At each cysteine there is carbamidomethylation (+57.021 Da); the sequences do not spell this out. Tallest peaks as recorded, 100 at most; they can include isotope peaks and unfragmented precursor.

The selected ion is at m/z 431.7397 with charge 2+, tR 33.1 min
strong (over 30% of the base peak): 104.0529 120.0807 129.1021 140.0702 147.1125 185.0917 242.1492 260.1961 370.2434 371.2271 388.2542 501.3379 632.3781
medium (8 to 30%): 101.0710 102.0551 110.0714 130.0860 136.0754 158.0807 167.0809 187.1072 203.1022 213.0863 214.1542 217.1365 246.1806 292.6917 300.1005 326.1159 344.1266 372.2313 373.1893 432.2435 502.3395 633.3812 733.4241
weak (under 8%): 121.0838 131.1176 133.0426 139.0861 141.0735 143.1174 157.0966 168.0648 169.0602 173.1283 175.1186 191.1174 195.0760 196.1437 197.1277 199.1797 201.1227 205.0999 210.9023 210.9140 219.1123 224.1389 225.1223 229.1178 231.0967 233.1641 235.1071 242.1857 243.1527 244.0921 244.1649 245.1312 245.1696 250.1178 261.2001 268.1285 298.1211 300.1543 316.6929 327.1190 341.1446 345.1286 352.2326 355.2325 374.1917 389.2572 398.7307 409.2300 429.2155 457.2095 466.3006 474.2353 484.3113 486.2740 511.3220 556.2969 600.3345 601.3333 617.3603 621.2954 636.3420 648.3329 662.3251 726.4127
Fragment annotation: 147.1125 [y1 +K], 260.1961 [y2 +L], 388.2542 [y3 +Q], 501.3379 [y4 +L], 632.3781 [y5 +M], 316.6929 [y5++], 733.4241 [y6 +T], 231.0967 [b2 +ET], 129.1021 [y1-H2O], 130.0860 [y1-NH3], 242.1857 [y2-H2O], 370.2434 [y3-H2O], 371.2271 [y3-NH3], 484.3113 [y4-NH3], 213.0863 [b2-H2O], 344.1266 [b3-H2O], 457.2095 [b4-H2O], 102.0551 [a1], 203.1022 [a2], 214.1542 [int. LQ-CO], 217.1365 [int. ML-CO], 242.1492 [int. LQ], 245.1312 [int. ML], 355.2325 [int. LQL], 373.1893 [int. MLQ], 474.2353 [int. TMLQ], 486.2740 [int. MLQL], 101.0710 [Q immonium], 104.0529 [M immonium], 243.1527 [int. LQ M+1], 261.2001 [y2 M+1], 345.1286 [b3-H2O M+1], 372.2313 [y3-NH3 M+1], 374.1917 [int. MLQ M+1], 389.2572 [y3 M+1], 502.3395 [y4 M+1], 633.3812 [y5 M+1]
Best candidate: ETMLQLK
ID confidence: 99%
Also possible: n/a
Elemental formula: C37H67N9O12S; Error: +2.2 ppm; Matched intensity: 64%; Backbone bonds with an ion: 6 of 6

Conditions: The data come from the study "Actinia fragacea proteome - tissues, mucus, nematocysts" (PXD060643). Sampled organism(s): Actinia fragacea. Sample conditions: material: nematocysts; extract: SDT buffer protein extract, trypsin digest. Proteins were digested with trypsin. MS instrument: Q Exactive HF.